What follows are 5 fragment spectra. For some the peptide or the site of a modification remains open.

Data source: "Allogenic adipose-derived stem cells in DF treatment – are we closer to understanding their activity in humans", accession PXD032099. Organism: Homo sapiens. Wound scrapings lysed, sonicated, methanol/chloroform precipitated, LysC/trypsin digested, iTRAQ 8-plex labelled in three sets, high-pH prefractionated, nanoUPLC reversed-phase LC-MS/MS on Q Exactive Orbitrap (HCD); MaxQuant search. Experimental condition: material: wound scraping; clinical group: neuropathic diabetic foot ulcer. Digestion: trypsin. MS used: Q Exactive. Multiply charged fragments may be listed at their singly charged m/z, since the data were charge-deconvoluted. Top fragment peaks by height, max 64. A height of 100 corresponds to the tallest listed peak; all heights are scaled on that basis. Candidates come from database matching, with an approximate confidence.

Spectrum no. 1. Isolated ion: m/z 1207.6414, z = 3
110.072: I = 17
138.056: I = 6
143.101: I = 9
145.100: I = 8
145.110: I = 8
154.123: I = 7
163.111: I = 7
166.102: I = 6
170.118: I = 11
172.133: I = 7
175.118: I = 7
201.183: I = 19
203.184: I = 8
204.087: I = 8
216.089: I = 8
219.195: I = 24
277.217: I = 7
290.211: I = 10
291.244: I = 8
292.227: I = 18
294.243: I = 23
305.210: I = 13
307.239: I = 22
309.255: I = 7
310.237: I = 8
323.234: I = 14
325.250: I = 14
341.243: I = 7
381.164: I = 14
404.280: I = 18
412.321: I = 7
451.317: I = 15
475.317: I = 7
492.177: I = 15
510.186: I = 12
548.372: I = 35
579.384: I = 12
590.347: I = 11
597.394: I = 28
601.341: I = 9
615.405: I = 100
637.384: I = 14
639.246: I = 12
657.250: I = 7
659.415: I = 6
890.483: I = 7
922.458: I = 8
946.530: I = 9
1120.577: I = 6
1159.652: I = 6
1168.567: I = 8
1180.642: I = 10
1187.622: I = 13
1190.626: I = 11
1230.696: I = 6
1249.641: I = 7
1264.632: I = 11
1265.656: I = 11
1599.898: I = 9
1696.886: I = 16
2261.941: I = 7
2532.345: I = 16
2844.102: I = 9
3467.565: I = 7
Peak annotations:
y1 +K[iTRAQ8plex]	451.32
y3 +AH	659.42
b1 +[iTRAQ8plex]-V	404.28
b2 +A	475.32
b3 +D	590.35
b9	1159.65
b10 +A	1230.70
b14	1696.89
b15++ +M[Oxidation]	922.46
immonium H	110.07
tag ion	305.21
Putative peptide: [iTRAQ8plex]-VADALTNAVAHVDDM[Oxidation]PNALSALSDLHAHK[iTRAQ8plex]
Confidence in the match: 80%
Measured neutral mass: 3619.902 Da

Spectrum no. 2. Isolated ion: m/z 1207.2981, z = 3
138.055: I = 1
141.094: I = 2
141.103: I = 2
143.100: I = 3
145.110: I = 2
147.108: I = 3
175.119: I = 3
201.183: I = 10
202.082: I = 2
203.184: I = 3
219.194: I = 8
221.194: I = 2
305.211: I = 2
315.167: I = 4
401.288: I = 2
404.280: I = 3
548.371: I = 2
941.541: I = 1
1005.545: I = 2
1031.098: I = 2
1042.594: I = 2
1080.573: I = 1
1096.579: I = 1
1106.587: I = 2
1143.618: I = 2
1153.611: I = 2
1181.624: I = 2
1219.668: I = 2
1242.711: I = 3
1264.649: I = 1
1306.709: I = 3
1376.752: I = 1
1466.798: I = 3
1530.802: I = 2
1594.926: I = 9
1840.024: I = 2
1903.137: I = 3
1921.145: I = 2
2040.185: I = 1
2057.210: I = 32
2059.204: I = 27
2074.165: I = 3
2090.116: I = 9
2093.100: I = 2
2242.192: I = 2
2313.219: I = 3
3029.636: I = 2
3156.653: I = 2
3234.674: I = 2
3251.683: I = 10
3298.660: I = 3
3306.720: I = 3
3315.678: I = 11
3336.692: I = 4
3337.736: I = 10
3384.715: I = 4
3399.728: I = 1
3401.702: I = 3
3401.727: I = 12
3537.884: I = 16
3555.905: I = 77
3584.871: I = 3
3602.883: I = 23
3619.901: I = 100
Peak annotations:
y1 +R	175.12
y3 +IL	401.29
y8	1005.55
y9 +T	1106.59
y10 +L	1219.67
y11 +S	1306.71
y13 +SH	1530.80
y16++ +NK[iTRAQ8plex]D	1096.58
y17++ +N	1153.61
y20 +YQK[iTRAQ8plex]	3029.64
b2 +NS	202.08
b3 +L	315.17
b12	2090.12
y8-CH4SO	941.54
y9-CH4SO	1042.59
y11-CH4SO	1242.71
y13-CH4SO	1466.80
b13-NH3++	1080.57
b23-NH3	3315.68
parent	3619.90
tag ion	305.21
Putative peptide: NSLFEYQK[iTRAQ8plex]NNK[iTRAQ8plex]DSHSLTTNIM[Oxidation]EILR
Confidence in the match: 90%
Calculated monoisotopic mass: 3618.8926 Da
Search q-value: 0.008
Measured neutral mass: 3618.872 Da

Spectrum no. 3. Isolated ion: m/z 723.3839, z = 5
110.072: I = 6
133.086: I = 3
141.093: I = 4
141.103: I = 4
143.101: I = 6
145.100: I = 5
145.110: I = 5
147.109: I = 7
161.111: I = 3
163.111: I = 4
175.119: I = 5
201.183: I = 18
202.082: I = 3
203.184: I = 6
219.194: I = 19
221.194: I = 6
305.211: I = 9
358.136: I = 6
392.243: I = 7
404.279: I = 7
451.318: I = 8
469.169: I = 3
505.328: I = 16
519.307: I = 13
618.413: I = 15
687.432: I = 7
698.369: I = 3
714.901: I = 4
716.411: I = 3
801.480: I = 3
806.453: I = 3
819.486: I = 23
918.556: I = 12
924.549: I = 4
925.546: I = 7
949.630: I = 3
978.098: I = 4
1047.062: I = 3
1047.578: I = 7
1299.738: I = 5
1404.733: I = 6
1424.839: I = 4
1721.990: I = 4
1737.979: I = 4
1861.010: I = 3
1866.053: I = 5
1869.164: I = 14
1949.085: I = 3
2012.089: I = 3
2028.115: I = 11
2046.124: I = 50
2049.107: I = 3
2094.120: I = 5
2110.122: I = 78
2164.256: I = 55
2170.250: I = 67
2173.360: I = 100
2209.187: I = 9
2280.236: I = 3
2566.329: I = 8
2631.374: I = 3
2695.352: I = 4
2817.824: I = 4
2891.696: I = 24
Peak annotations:
y1 +R	175.12
y12	1737.98
y13 +Q	1866.05
y15 +PM[Oxidation]	2110.12
y16 +V	2209.19
y17 +A	2280.24
y20 +GDN	2566.33
y21 +E	2695.35
b1 +[iTRAQ8plex]-S	392.24
b2 +L	505.33
b3 +L	618.41
b5 +SN	819.49
b6 +V	918.56
b11	1404.73
y15-CH4SO	2046.12
y15-NH3++	1047.06
y21-CH4SO	2631.37
b4-H2O	687.43
b5-H2O	801.48
GDNA internal	358.14
immonium H	110.07
tag ion	305.21
Putative peptide: [iTRAQ8plex]-SLLSNVEGDNAVPM[Oxidation]QH[Oxidation]NNRPTQPLK[iTRAQ8plex]GR
Confidence in the match: 20%
Competing matches: [iTRAQ8plex]-SLLSNVEGDNAVPM[Oxidation]QHNNRP[Oxidation]TQPLK[iTRAQ8plex]GR, 5%; [iTRAQ8plex]-SLLSNVEGDNAVPM[Oxidation]QHNNRPTQP[Oxidation]LK[iTRAQ8plex]GR, 5%
The doubt is over which residue is modified.
Measured neutral mass: 3611.883 Da

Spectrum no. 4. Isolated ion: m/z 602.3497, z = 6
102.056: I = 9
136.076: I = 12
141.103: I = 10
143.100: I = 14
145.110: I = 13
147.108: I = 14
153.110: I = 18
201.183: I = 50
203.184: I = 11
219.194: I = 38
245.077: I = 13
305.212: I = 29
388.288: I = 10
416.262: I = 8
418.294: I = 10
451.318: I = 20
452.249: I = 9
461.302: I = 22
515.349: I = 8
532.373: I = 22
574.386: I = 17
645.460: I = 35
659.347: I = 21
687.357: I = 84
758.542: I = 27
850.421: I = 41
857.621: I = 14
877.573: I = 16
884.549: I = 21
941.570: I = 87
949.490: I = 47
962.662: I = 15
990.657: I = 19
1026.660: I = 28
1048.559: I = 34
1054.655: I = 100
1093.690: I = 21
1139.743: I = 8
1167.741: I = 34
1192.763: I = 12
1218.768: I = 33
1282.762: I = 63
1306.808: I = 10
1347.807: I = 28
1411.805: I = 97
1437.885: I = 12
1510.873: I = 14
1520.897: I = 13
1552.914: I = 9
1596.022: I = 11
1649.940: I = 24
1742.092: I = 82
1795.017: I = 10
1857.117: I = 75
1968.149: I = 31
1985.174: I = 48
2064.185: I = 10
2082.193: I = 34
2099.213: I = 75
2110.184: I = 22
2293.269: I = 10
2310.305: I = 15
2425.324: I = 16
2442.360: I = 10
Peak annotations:
y1 +K[iTRAQ8plex]	451.32
b1 +[iTRAQ8plex]-M[Oxidation]	452.25
b2 +K[iTRAQ8plex]	884.55
b4 +VA	1054.66
b4-CH4SO	990.66
a4	1026.66
immonium E	102.06
tag ion	305.21
Putative peptide: [iTRAQ8plex]-M[Oxidation]K[iTRAQ8plex]VAQQEIK[iTRAQ8plex]ATVTVNTSDLGNK[iTRAQ8plex] via the M+1 peak
Confidence in the match: 60%
Measured neutral mass: 3608.055 Da (M+1 peak)

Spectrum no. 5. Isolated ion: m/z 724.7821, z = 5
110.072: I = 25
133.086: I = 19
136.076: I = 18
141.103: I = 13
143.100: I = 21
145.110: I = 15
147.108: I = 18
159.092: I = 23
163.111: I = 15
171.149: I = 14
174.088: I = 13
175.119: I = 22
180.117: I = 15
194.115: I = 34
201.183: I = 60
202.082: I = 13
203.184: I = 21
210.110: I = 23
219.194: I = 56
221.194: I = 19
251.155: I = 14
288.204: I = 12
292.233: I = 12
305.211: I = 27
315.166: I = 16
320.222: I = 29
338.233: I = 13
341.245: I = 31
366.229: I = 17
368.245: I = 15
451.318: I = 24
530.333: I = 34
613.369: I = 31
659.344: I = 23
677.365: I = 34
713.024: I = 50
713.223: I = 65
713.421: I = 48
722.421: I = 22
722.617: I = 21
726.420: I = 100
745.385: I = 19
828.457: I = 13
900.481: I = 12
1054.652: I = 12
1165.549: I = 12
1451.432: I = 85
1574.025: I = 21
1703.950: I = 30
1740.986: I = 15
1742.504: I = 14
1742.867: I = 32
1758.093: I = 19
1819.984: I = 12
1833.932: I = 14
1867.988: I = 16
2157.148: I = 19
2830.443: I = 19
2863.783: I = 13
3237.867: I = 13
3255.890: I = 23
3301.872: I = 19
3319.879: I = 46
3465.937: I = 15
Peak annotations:
y1 +R	175.12
y2 +L	288.20
y4 +EI	530.33
y5 +M[Oxidation]	677.37
b2 +NS	202.08
b3 +L	315.17
b19	2830.44
y5-CH4SO	613.37
y5-H2O	659.34
a2	174.09
immonium H	110.07
immonium Y	136.08
tag ion	305.21
Putative peptide: NSLFEYQK[iTRAQ8plex]NNK[iTRAQ8plex]DSHSLTTNIM[Oxidation]EILR
Confidence in the match: 90%
Calculated monoisotopic mass: 3618.8926 Da
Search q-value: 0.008
Measured neutral mass: 3618.874 Da